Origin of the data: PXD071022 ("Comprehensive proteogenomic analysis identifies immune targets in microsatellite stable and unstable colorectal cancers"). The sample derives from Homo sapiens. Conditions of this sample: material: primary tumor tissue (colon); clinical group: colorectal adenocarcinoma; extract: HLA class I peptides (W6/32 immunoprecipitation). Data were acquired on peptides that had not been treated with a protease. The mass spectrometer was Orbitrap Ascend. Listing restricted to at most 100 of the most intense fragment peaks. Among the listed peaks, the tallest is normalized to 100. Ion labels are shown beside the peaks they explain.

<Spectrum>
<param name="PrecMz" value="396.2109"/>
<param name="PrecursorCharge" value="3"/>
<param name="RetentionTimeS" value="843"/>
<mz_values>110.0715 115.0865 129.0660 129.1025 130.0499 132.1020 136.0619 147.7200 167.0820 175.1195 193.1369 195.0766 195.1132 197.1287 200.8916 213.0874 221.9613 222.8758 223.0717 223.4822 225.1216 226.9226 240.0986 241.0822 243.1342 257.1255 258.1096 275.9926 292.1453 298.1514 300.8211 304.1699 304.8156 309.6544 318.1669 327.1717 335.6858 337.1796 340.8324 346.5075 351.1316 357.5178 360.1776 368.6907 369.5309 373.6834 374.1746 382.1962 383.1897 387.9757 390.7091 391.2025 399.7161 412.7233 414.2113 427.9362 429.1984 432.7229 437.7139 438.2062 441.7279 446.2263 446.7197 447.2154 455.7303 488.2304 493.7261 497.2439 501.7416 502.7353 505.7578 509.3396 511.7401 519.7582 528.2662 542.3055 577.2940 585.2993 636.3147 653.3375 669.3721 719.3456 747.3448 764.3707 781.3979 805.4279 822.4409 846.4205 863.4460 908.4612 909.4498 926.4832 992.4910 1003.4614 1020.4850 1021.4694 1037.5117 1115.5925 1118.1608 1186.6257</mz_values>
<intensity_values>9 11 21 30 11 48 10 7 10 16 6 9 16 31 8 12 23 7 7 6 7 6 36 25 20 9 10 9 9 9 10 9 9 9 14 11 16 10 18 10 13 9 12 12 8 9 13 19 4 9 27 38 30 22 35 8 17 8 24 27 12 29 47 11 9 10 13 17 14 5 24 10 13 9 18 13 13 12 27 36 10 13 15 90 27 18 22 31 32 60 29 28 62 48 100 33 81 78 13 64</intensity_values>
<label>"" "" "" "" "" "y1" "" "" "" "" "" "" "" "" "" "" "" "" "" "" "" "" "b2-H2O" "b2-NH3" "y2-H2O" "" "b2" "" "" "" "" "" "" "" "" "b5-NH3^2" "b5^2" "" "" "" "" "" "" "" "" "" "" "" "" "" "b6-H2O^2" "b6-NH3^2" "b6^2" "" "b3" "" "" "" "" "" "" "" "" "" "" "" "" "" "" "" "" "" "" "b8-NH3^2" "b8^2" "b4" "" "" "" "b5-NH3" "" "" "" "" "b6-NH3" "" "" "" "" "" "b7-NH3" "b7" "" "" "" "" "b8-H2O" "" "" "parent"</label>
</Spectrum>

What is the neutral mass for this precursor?
Applying (m/z − 1.00728) × 3 yields 1185.611 Da.

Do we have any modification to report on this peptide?
The answer is no.

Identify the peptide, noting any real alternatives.
QERKQQQEL
Estimated probability: 0.99
Alternatives: none close

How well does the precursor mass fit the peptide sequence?
Calculation gives m/z 396.2107, hence an error of +0.6 ppm.

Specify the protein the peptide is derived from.
Ribosomal RNA processing protein 36 homolog (RRP36, Q96EU6), residues 183 to 191.

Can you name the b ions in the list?
b2, b3, b4, b5, b6, b7 and b8.

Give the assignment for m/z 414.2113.
m/z 414.2113 = b3; the first 3 residues (QER), charge 1+.